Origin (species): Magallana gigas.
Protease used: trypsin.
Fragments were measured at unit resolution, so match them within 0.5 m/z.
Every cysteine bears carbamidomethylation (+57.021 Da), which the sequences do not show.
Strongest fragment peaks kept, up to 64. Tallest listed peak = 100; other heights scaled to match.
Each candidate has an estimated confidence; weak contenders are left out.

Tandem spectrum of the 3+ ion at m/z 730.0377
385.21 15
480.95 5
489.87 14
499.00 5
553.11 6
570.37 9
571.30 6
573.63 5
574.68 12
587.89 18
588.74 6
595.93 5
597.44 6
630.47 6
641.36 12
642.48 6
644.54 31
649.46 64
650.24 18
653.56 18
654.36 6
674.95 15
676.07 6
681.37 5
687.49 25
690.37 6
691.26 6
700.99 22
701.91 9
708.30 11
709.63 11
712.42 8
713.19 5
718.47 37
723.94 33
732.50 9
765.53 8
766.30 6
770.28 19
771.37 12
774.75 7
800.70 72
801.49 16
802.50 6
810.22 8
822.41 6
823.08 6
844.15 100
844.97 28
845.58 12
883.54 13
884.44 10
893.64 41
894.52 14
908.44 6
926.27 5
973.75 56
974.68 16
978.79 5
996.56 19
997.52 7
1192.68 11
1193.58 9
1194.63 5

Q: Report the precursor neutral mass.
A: Neutral mass = 3 × (m/z − 1.00728) = 2187.091 Da.

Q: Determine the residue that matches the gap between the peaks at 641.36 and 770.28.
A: A residue mass of 129.04, that of glutamate (E), matches the observed gap of 128.92.

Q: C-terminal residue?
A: Residue: arginine (R).

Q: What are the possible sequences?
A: EICVSHNRPVLIEAMTYR
Certainty: 99%

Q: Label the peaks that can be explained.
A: y4+ (570.37), y5+ +A (641.36), y6+ +E (770.28), y7+ +I (883.54), y11++ (674.95), y13++ +HN (800.70), y14++ +S (844.15), y15++ +V (893.64), y16++ +C (973.75), y16+++ (649.46), b11++ (653.56), b13++ +IE (774.75), b14++ +A (810.22), b16++ +MT (926.27), b3-H2O+ (385.21), b6-H2O+ (708.30), b7-H2O+ (822.41), b11-H2O++ (644.54), b12-H2O++ (700.99), b10-H2O++ or y10-H2O++ (587.89), y8+ or b8+ (996.56), y10+ or b10+ (1192.68), y5+ isotope (642.48), y6+ isotope (771.37)

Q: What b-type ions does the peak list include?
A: b11, b13, b14 and b16.

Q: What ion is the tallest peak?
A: m/z 844.15 represents y14++, namely the last 14 residues (SHNRPVLIEAMTYR), charge 2+.

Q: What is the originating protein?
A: 2-oxoisovalerate dehydrogenase subunit alpha (A0A8W8HNG8), residues 302 to 319; the same sequence is also encoded elsewhere (other genes: 2).

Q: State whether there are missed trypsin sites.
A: Zero missed sites.